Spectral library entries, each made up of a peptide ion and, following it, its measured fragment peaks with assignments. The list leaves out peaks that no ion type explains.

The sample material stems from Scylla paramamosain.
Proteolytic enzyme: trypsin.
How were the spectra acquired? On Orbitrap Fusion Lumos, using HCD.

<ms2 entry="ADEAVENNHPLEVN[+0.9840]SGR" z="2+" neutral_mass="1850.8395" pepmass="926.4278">
<ions>
  <p mz="102.055" intensity="148" ion="E immonium"/>
  <p mz="110.071" intensity="547" ion="H immonium"/>
  <p mz="158.092" intensity="191" ion="y1-NH3"/>
  <p mz="159.076" intensity="199" ion="a2"/>
  <p mz="175.119" intensity="330" ion="y1"/>
  <p mz="183.149" intensity="213" ion="int(PL-CO)"/>
  <p mz="187.071" intensity="681" ion="b2"/>
  <p mz="201.087" intensity="212" ion="int(EA)"/>
  <p mz="211.144" intensity="189" ion="int(PL)"/>
  <p mz="215.114" intensity="86" ion="y2-NH3"/>
  <p mz="232.140" intensity="72" ion="y2"/>
  <p mz="235.119" intensity="128" ion="int(HP)"/>
  <p mz="245.077" intensity="237" ion="int(DE)"/>
  <p mz="252.109" intensity="171" ion="int(NH)"/>
  <p mz="298.103" intensity="118" ion="b3-H2O"/>
  <p mz="302.146" intensity="97" ion="y3-NH3"/>
  <p mz="316.114" intensity="769" ion="b3"/>
  <p mz="319.172" intensity="1000" ion="y3"/>
  <p mz="340.186" intensity="337" ion="int(PLE)"/>
  <p mz="369.140" intensity="77" ion="b4-H2O"/>
  <p mz="387.151" intensity="260" ion="b4"/>
  <p mz="434.199" intensity="163" ion="y4"/>
  <p mz="439.255" intensity="87" ion="int(PLEV)"/>
  <p mz="533.266" intensity="178" ion="y5"/>
  <p mz="554.282" intensity="72" ion="int(PLEVN[+0.9840])"/>
  <p mz="662.308" intensity="109" ion="y6"/>
  <p mz="775.392" intensity="81" ion="y7"/>
  <p mz="872.447" intensity="638" ion="y8"/>
  <p mz="1009.512" intensity="120" ion="y9"/>
  <p mz="1123.549" intensity="146" ion="y10"/>
  <p mz="1124.551" intensity="196" ion="y10 isotope"/>
</ions>
</ms2>
How sure: high, 99%